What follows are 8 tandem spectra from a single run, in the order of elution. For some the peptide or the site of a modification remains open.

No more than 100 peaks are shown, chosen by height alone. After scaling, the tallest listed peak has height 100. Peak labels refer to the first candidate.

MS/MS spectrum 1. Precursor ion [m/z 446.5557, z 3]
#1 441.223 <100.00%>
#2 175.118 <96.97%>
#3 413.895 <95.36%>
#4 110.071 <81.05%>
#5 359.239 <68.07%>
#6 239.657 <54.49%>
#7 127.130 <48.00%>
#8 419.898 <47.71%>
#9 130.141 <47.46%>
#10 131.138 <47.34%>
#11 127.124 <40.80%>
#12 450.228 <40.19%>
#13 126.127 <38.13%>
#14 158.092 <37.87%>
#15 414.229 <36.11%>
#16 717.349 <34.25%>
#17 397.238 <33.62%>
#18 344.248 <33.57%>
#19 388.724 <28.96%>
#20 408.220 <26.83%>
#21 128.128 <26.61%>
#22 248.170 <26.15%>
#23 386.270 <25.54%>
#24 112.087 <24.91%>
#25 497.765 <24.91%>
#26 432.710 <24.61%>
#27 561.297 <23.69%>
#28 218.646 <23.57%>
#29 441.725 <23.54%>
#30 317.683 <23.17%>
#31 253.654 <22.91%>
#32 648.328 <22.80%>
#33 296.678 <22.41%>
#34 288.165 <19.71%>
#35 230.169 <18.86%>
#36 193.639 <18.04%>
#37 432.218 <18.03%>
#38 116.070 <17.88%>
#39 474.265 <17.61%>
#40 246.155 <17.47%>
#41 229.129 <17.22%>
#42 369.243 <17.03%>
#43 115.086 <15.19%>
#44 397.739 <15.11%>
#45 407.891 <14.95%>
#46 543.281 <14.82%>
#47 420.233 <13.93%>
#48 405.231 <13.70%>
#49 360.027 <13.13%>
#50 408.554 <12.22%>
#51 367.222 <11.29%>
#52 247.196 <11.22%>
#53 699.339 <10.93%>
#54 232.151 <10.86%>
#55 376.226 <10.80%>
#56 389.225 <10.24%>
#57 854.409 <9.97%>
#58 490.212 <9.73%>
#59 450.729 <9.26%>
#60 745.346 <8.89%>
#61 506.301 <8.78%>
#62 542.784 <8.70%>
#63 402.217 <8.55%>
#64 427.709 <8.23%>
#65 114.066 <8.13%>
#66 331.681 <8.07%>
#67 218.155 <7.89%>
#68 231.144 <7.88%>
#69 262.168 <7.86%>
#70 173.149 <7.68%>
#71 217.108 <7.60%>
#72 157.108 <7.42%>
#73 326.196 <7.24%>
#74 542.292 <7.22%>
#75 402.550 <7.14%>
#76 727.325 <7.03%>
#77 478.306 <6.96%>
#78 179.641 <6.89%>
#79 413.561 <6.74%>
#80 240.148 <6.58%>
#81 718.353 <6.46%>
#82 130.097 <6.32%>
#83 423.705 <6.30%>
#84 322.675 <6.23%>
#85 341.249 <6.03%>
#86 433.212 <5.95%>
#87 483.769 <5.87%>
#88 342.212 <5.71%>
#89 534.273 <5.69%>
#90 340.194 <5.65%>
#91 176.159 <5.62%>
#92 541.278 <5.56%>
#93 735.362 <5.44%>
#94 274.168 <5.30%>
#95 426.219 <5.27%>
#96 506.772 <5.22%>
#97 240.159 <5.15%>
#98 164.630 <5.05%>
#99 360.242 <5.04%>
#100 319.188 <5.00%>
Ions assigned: y1 = 175.118 | y2 = 246.155 | y3 = 359.239 | y4 = 474.265 | y5 = 561.297 | y6 = 648.328 | b1 = 386.270 | b1²⁺ = 193.639 | b2²⁺ = 262.168 | b6²⁺ = 490.212 | y1-H2O = 157.108 | y1-NH3 = 158.092 | y2-NH3 = 229.129 | y3-NH3 = 342.212 | y5-H2O = 543.281 | y7-H3PO4 = 717.349 | y8-H3PO4 = 854.409 | y8-H3PO4²⁺ = 427.709 | b2-NH3 = 506.301 | b2-NH3²⁺ = 253.654 | b3-H3PO4²⁺ = 296.678 | b4-H3PO4²⁺ = 340.194 | b6-H3PO4²⁺ = 441.223 | b7-H3PO4²⁺ = 497.765 | parent-H3PO4³⁺ = 413.895 | immonium H = 110.071 | immonium R-NH3 = 112.087 | whole tag = 230.169 | reporter ion = 126.127 | reporter ion = 127.124 | reporter ion = 127.130 | reporter ion = 128.128 | reporter ion = 130.141 | reporter ion = 131.138 | y3 isotope = 360.242 | parent-H3PO4³⁺ isotope = 414.229 | b6-H3PO4²⁺ isotope = 441.725 | y7-H3PO4 isotope = 718.353
Possible peptides:
#1 [TMT6plex]-RHS[Phospho]SSDLAR (prob. 98%)
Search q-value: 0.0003; Order not shown by the fragments: none

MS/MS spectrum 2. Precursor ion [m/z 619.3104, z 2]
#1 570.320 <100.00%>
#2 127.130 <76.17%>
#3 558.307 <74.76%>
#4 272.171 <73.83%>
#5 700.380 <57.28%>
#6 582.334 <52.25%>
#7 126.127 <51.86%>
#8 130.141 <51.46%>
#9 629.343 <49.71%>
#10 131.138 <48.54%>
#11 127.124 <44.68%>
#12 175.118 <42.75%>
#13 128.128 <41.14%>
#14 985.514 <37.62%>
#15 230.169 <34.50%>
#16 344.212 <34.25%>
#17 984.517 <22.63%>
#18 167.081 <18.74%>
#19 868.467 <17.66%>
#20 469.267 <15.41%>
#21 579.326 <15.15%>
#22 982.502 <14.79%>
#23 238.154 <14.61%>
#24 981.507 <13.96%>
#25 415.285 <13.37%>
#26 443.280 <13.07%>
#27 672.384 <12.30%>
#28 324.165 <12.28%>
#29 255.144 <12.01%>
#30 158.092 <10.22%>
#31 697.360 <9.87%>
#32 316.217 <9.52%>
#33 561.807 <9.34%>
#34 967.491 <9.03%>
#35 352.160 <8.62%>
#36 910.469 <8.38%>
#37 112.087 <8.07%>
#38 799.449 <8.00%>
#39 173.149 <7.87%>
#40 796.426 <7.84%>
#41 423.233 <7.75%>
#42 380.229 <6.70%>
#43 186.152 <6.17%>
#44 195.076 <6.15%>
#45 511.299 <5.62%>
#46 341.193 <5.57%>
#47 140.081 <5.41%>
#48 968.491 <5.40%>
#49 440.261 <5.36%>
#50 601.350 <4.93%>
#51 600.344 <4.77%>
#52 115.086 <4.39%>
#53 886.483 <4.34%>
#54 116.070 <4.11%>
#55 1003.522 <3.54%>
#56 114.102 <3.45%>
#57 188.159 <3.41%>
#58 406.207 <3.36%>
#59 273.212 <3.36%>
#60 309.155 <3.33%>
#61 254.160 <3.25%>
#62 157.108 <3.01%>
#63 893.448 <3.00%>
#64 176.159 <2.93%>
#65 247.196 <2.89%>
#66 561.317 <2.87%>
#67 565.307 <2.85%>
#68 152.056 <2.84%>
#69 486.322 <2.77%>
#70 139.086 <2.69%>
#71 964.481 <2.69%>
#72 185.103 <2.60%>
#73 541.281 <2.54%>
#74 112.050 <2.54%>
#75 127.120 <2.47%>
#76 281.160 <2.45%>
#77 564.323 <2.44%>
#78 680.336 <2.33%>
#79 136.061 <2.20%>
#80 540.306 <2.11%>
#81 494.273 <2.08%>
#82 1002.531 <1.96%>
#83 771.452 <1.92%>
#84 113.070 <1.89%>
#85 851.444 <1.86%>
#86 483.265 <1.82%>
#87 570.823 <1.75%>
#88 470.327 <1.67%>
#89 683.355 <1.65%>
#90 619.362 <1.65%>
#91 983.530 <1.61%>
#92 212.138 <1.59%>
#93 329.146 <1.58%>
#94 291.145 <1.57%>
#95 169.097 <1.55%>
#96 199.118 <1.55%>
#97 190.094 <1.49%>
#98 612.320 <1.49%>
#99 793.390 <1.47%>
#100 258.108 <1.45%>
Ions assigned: y1 = 175.118 | y2 = 272.171 | b1 = 344.212 | b2 = 443.280 | b3 = 558.307 | b4 = 629.343 | b5 = 700.380 | b6 = 799.449 | y1-H2O = 157.108 | y1-NH3 = 158.092 | y2-H2O = 254.160 | y2-NH3 = 255.144 | y3-H3PO4 = 341.193 | y4-H3PO4 = 440.261 | y5-H3PO4 = 511.299 | y6-H3PO4 = 582.334 | y7-H3PO4 = 697.360 | y8-H3PO4 = 796.426 | b3-NH3 = 541.281 | b4-NH3 = 612.320 | b5-NH3 = 683.355 | b7-H3PO4 = 868.467 | a1 = 316.217 | a2 = 415.285 | a4 = 601.350 | a5 = 672.384 | a6 = 771.452 | parent-H3PO4²⁺ = 570.320 | int(DAA) = 258.108 | immonium R-NH3 = 112.087 | whole tag = 230.169 | reporter ion = 126.127 | reporter ion = 127.120 | reporter ion = 127.124 | reporter ion = 127.130 | reporter ion = 128.128 | reporter ion = 130.141 | reporter ion = 131.138 | parent-H3PO4²⁺ isotope = 570.823
Possible peptides:
#1 [TMT6plex]-NVDAAVS[Phospho]PR (prob. 99%)
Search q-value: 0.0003; Order not shown by the fragments: none

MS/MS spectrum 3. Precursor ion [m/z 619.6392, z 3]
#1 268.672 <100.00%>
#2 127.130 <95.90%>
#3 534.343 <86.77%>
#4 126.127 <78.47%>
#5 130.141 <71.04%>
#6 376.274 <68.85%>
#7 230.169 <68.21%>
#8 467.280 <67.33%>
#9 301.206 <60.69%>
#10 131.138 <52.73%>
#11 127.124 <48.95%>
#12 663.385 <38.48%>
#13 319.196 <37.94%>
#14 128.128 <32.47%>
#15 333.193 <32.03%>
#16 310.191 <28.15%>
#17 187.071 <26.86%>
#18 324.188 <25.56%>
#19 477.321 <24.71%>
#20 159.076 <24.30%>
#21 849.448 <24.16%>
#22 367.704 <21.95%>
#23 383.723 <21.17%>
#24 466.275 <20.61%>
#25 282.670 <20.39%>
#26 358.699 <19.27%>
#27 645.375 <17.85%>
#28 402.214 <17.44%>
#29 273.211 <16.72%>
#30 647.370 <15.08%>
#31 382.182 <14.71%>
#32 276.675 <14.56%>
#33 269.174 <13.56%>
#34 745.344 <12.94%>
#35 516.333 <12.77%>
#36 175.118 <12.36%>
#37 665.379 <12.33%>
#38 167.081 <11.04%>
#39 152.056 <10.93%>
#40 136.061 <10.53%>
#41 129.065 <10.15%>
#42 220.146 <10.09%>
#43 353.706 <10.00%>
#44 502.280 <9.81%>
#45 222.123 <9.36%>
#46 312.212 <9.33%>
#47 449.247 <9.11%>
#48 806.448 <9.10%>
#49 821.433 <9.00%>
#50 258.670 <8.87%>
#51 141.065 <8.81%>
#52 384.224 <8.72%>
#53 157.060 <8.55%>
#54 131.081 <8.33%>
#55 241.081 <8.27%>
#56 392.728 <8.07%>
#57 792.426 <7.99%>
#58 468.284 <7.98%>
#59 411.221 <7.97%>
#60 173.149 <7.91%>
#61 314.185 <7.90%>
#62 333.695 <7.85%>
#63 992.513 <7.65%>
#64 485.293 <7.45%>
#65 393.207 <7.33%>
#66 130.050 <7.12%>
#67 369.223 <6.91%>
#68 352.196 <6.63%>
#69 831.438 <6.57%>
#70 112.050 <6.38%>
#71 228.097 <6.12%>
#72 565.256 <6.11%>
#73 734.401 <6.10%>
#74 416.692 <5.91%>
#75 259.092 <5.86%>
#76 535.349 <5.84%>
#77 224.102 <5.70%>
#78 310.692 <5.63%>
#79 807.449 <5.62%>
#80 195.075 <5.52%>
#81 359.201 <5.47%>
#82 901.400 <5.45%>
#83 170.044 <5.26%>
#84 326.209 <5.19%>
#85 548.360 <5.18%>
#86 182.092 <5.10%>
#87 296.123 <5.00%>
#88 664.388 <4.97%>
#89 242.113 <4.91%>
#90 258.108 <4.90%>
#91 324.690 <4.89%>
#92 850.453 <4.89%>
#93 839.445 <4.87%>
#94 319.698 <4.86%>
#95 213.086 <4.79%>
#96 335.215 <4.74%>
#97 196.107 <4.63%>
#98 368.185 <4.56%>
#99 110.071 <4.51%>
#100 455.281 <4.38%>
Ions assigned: y1 = 376.274 | y2 = 477.321 | y3 = 534.343 | y4 = 663.385 | y5 = 792.426 | y6 = 849.448 | b1 = 301.206 | b3 = 565.256 | y3-H2O = 516.333 | y3-H2O²⁺ = 258.670 | y4-H2O = 645.375 | y6-H2O = 831.438 | b3-H3PO4 = 467.280 | b5-H3PO4 = 665.379 | b5-H2O = 745.344 | b7-H3PO4 = 839.445 | a1 = 273.211 | int(AGE) = 258.108 | whole tag = 230.169 | reporter ion = 126.127 | reporter ion = 127.124 | reporter ion = 127.130 | reporter ion = 128.128 | reporter ion = 130.141 | reporter ion = 131.138 | b3-H3PO4 isotope = 468.284 | y3 isotope = 535.349 | y4 isotope = 664.388 | y6 isotope = 850.453
Possible peptides:
#1 [TMT6plex]-APS[Phospho]PTSSAGEEGTK[TMT6plex] (prob. 99%)
Order not shown by the fragments: P2-S3, P4-A8

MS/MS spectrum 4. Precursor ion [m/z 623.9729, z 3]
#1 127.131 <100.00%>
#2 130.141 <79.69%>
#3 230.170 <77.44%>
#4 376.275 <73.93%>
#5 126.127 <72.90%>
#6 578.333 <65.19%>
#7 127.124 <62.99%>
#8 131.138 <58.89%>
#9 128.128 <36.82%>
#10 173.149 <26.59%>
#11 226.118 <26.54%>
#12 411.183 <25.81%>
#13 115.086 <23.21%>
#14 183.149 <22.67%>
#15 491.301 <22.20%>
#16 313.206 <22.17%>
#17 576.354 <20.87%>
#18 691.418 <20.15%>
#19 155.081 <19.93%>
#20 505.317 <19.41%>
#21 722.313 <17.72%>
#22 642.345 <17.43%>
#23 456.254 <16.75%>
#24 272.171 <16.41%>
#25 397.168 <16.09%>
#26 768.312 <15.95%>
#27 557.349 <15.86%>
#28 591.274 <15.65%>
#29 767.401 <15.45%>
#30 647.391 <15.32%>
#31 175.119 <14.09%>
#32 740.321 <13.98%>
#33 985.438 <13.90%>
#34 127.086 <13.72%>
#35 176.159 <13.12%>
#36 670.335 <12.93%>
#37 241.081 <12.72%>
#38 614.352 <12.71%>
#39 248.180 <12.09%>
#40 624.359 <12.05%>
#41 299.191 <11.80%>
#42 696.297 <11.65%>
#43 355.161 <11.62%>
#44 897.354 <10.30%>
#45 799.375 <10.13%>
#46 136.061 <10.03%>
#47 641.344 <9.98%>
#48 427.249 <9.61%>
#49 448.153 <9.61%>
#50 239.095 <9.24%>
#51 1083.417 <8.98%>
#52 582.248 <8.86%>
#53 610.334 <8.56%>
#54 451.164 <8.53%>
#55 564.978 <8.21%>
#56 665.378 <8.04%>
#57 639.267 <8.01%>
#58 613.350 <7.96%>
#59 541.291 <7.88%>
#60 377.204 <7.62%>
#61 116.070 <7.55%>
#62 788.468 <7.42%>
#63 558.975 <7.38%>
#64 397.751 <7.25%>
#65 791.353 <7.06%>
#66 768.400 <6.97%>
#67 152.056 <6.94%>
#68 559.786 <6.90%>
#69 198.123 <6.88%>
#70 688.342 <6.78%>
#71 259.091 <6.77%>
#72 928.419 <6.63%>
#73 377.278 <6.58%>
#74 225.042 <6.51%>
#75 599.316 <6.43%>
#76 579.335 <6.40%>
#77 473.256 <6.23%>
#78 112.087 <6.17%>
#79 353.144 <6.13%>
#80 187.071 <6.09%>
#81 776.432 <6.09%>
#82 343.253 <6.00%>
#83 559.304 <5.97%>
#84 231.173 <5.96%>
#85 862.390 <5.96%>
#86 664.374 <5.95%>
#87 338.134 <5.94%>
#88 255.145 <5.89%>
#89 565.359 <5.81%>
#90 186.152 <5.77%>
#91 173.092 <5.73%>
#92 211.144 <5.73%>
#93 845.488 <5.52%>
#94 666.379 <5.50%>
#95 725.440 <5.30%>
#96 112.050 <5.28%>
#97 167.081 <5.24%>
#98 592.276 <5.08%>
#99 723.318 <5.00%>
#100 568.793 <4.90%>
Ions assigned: y1 = 376.275 | y2 = 505.317 | y3 = 576.354 | y4 = 647.391 | y5 = 776.432 | b1 = 411.183 | b4 = 740.321 | b3-H2O = 591.274 | b4-H3PO4 = 642.345 | b4-H2O = 722.313 | whole tag = 230.170 | reporter ion = 126.127 | reporter ion = 127.124 | reporter ion = 127.131 | reporter ion = 128.128 | reporter ion = 130.141 | reporter ion = 131.138 | whole tag isotope = 231.173 | y1 isotope = 377.278 | b3-H2O isotope = 592.276 | b4-H2O isotope = 723.318
Possible peptides:
#1 [TMT6plex]-T[Phospho]PTMPQEEAAEK[TMT6plex] (prob. 99%)
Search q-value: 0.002; Order not shown by the fragments: P2-M4, P5-E7

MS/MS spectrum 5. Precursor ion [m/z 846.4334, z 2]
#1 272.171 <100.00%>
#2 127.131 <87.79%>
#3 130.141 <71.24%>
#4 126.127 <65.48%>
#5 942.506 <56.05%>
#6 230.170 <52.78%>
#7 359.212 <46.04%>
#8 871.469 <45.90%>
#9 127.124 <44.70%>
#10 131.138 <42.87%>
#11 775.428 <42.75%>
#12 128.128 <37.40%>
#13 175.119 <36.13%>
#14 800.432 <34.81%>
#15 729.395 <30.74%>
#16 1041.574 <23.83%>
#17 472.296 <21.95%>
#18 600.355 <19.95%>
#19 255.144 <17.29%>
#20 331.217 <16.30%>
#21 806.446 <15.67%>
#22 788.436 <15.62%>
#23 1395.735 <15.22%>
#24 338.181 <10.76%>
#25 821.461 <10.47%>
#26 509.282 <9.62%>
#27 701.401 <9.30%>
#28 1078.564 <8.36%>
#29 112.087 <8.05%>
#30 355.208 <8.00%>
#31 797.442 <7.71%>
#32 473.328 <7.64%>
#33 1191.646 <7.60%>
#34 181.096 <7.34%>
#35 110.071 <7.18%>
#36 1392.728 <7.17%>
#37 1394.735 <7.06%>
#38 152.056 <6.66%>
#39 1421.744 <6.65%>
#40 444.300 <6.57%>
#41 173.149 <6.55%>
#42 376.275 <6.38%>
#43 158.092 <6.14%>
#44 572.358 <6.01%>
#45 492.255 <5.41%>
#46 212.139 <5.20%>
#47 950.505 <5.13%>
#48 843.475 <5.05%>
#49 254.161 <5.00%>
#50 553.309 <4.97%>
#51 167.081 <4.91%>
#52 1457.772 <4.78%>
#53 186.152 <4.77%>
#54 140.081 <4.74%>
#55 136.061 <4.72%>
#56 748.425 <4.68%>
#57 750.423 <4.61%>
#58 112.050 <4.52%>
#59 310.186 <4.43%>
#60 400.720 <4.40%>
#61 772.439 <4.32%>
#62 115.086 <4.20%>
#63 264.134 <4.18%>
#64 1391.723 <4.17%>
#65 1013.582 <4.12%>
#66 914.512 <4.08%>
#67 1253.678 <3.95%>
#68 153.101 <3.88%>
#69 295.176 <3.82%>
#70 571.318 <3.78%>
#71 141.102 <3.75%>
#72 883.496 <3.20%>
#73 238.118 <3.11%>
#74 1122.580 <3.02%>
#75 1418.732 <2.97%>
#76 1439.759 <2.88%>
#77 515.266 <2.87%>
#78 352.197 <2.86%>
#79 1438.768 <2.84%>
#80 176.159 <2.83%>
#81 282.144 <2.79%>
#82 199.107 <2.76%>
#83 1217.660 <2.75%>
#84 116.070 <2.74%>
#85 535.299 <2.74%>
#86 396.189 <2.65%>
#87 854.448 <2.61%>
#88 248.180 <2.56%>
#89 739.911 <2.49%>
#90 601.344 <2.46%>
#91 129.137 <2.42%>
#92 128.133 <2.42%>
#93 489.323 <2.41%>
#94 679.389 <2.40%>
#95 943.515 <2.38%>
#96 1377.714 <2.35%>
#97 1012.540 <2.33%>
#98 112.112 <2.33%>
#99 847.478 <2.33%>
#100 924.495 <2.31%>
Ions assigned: y1 = 175.119 | y2 = 272.171 | b1 = 359.212 | b2 = 472.296 | b3 = 600.355 | b4 = 729.395 | b5 = 800.432 | b6 = 871.469 | b7 = 942.506 | b8 = 1041.574 | y1-NH3 = 158.092 | y2-H2O = 254.161 | y2-NH3 = 255.144 | y3-H3PO4 = 355.208 | y5-H3PO4 = 553.309 | y11-H3PO4 = 1122.580 | b6-NH3 = 854.448 | b7-H2O = 924.495 | a1 = 331.217 | a2 = 444.300 | a3 = 572.358 | a4 = 701.401 | a5 = 772.439 | a6 = 843.475 | a7 = 914.512 | a8 = 1013.582 | parent-H3PO4²⁺ = 797.442 | int(PT-H2O) = 181.096 | int(PT) = 199.107 | immonium R-NH3 = 112.087 | whole tag = 230.170 | reporter ion = 126.127 | reporter ion = 127.124 | reporter ion = 127.131 | reporter ion = 128.128 | reporter ion = 128.133 | reporter ion = 129.137 | reporter ion = 130.141 | reporter ion = 131.138 | b7 isotope = 943.515
Possible peptides:
#1 [TMT6plex]-ELQEAAAVPTT[Phospho]PR (prob. 95%)
Order not shown by the fragments: P9-T11

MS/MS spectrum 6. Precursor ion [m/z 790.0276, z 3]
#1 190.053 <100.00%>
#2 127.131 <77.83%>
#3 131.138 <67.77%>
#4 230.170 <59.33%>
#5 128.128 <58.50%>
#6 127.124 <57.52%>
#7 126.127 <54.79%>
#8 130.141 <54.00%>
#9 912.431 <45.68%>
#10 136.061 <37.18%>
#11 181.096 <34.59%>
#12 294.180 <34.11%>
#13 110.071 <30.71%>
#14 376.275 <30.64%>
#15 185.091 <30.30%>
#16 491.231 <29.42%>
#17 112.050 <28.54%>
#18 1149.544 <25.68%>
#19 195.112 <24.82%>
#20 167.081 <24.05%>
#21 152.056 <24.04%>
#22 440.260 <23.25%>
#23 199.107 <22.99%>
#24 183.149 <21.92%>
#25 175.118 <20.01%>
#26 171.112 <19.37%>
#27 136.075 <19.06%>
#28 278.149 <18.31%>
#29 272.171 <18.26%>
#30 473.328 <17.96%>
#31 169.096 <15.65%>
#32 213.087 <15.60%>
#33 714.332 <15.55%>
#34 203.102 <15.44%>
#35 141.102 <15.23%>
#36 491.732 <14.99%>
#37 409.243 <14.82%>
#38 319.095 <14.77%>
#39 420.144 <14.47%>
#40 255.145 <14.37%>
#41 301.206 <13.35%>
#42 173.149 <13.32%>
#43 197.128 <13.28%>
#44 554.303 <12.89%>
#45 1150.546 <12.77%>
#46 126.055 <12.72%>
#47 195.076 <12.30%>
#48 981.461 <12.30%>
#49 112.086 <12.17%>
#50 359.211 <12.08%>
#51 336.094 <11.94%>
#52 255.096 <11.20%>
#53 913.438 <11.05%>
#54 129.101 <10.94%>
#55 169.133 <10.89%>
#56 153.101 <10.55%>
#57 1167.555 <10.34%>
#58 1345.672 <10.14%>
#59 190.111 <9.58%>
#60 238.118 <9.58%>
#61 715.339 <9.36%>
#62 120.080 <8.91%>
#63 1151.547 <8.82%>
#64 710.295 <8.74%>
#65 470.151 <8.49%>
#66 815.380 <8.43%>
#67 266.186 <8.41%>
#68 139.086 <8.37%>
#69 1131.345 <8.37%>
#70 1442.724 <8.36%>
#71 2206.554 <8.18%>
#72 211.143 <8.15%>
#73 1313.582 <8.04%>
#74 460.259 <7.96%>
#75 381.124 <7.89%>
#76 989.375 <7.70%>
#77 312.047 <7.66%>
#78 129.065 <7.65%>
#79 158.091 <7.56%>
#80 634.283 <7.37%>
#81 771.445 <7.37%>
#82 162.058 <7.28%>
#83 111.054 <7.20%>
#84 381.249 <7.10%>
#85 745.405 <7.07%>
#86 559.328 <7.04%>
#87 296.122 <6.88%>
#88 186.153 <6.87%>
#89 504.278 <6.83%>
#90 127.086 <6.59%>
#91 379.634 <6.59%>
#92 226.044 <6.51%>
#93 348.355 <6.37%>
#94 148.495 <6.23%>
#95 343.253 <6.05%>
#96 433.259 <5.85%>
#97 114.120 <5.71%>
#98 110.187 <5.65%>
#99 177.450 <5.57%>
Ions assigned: y1 = 175.118 | y2 = 272.171 | y4 = 440.260 | y5 = 554.303 | y6 = 714.332 | y7 = 815.380 | y8 = 912.431 | b1 = 190.053 | b2 = 319.095 | b3 = 420.144 | y1-NH3 = 158.091 | y2-NH3 = 255.145 | y9-H3PO4 = 981.461 | y9-H3PO4²⁺ = 491.231 | y11-H3PO4 = 1149.544 | y13-H3PO4 = 1345.672 | y14-H3PO4 = 1442.724 | b2-CH4SO = 255.096 | a1 = 162.058 | int(PPV) = 294.180 | int(PAS[Phospho]) = 336.094 | int(PTPL) = 409.243 | immonium R-NH3 = 112.086 | reporter ion = 126.127 | reporter ion = 127.124 | reporter ion = 127.131 | reporter ion = 128.128 | reporter ion = 130.141 | reporter ion = 131.138 | y9-H3PO4²⁺ isotope = 491.732 | y6 isotope = 715.339 | y8 isotope = 913.438 | y11-H3PO4 isotope = 1150.546 | y11-H3PO4 2nd isotope = 1151.547
Possible peptides:
#1 [Acetyl]-M[Oxidation]ETPTPLPPVPAS[Phospho]PTC[Carbamidomethyl]NPAPR (prob. 98%)
Order not shown by the fragments: P4-S13, P18-A19

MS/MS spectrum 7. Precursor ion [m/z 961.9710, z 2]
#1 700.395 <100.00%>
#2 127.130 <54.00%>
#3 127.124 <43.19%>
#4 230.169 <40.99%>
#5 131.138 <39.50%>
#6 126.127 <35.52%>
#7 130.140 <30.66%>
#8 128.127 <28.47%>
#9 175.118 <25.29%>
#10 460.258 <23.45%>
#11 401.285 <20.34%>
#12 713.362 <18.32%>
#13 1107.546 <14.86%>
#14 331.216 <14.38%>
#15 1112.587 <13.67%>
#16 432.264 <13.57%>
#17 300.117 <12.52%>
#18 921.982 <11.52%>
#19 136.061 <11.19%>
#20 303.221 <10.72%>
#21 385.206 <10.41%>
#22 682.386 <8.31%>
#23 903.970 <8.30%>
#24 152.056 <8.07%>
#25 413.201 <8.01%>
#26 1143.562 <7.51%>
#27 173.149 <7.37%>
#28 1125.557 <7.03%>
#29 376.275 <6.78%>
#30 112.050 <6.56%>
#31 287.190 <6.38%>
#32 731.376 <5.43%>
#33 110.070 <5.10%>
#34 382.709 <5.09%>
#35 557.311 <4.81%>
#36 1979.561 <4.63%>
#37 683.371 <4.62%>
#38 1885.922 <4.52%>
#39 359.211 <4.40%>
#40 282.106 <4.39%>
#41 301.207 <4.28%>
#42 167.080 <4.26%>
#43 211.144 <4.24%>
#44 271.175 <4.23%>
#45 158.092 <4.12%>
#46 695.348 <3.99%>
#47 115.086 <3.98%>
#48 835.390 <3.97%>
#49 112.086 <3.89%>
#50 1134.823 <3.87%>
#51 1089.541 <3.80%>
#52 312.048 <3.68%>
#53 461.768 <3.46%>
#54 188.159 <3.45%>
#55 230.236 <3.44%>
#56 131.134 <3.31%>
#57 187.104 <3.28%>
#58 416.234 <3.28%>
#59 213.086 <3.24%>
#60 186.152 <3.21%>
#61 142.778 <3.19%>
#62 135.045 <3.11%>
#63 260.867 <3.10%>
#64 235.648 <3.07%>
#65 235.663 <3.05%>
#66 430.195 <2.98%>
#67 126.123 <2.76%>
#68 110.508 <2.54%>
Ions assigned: y1 = 175.118 | y3 = 401.285 | y6 = 700.395 | y10 = 1112.587 | b1 = 331.216 | b2 = 460.258 | b3 = 557.311 | y1-NH3 = 158.092 | y2-NH3 = 271.175 | y6-H2O = 682.386 | y6-NH3 = 683.371 | b5-H3PO4 = 713.362 | b9-H3PO4 = 1125.557 | a1 = 303.221 | a2 = 432.264 | int(PL) = 211.144 | int(DP) = 213.086 | int(SDP-H2O) = 282.106 | int(SDP) = 300.117 | int(PLSD) = 413.201 | immonium R-NH3 = 112.086 | whole tag = 230.169 | reporter ion = 126.123 | reporter ion = 126.127 | reporter ion = 127.124 | reporter ion = 127.130 | reporter ion = 128.127 | reporter ion = 130.140 | reporter ion = 131.134 | reporter ion = 131.138
Possible peptides:
#1 [TMT6plex]-TEPSS[Phospho]PLSDPSDIIR (prob. 80%)
#2 [TMT6plex]-TEPS[Phospho]SPLSDPSDIIR (prob. 10%)
#3 [TMT6plex]-TEPSSPLS[Phospho]DPSDIIR (prob. 5%)

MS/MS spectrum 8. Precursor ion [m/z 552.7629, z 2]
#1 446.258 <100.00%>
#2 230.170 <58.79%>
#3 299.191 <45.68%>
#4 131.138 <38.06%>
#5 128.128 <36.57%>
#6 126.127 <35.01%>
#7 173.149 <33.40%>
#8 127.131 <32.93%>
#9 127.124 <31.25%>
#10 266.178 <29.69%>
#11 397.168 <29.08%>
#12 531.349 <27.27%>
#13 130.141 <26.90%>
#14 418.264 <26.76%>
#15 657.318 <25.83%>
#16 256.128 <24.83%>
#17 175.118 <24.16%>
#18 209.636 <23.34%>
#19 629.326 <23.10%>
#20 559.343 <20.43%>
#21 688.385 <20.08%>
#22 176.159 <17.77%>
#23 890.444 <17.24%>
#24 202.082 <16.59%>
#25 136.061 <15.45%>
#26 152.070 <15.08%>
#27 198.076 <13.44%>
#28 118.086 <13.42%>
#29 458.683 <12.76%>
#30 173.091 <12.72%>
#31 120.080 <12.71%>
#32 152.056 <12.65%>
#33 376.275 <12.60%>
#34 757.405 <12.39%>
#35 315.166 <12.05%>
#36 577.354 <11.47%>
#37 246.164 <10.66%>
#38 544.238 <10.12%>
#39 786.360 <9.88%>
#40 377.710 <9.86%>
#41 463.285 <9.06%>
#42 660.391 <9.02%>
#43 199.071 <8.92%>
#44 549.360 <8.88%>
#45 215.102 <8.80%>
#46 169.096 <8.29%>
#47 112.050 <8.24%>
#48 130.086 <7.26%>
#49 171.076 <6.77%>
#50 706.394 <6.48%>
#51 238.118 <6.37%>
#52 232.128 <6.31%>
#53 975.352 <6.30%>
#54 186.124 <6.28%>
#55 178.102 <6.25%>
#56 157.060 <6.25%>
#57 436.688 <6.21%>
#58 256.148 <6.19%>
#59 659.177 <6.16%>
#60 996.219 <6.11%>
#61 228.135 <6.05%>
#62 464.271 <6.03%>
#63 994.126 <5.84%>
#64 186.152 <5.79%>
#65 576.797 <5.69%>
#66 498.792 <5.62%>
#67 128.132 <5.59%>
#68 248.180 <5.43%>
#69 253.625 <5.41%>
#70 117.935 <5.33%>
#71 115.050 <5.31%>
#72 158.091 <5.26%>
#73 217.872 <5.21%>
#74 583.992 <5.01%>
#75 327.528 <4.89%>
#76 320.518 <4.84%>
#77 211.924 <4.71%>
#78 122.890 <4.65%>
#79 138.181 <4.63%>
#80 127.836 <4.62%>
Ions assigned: y1 = 118.086 | y2 = 232.128 | b1 = 397.168 | b2 = 544.238 | b3 = 657.318 | b4 = 786.360 | y2-NH3 = 215.102 | b2-H3PO4 = 446.258 | b3-H3PO4 = 559.343 | b4-H3PO4 = 688.385 | a3 = 629.326 | immonium F = 120.080 | whole tag = 230.170 | reporter ion = 126.127 | reporter ion = 127.124 | reporter ion = 127.131 | reporter ion = 128.128 | reporter ion = 128.132 | reporter ion = 130.141 | reporter ion = 131.138
Possible peptides:
#1 [TMT6plex]-S[Phospho]FIESNV (prob. 99%)
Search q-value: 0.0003; Order not shown by the fragments: none

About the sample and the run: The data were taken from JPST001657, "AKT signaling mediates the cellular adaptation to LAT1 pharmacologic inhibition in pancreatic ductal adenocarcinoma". The sample was obtained from Homo sapiens. Proteins were subjected to digestion with trypsin. Instrument for these spectra: Q Exactive.